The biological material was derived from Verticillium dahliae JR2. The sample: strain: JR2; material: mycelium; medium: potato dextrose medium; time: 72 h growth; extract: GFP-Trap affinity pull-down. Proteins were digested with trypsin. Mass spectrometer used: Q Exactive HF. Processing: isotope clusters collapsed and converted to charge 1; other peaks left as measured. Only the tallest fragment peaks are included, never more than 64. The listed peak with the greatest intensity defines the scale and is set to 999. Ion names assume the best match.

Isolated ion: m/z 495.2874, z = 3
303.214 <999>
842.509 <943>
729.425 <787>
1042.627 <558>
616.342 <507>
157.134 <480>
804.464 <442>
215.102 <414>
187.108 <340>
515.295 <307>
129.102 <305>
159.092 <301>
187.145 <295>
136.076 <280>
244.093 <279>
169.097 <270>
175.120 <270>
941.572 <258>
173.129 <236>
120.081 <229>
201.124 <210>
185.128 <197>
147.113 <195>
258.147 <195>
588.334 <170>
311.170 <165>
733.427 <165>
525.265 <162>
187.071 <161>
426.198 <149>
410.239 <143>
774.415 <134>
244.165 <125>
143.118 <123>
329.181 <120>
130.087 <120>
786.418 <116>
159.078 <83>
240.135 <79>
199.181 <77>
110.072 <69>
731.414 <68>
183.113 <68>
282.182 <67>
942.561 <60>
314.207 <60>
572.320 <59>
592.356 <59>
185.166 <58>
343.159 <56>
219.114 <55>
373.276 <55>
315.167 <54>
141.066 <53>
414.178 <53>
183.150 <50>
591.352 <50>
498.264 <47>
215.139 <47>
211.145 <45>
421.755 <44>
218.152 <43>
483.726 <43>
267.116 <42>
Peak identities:
int(DA-CO)	159.078
int(VT-CO)	173.129
y1	175.120
int(VT-H2O)	183.113
int(DA)	187.071
a2	187.108
int(LT-CO)	187.145
int(VT)	201.124
b2	215.102
int(LT)	215.139
int(DAG)	244.093
y4++	258.147
y2	303.214
int(TVL)	314.207
a4	315.167
int(AGVT)	329.181
b4	343.159
y7++	421.755
y4-NH3	498.264
y4	515.295
b6-H2O	525.265
y11-NH3++	591.352
y5	616.342
y6	729.425
y7	842.509
y8	941.572
y9	1042.627
Proposed peptides:
* VDAGVTVLLTPDKR	99%
Mods: none
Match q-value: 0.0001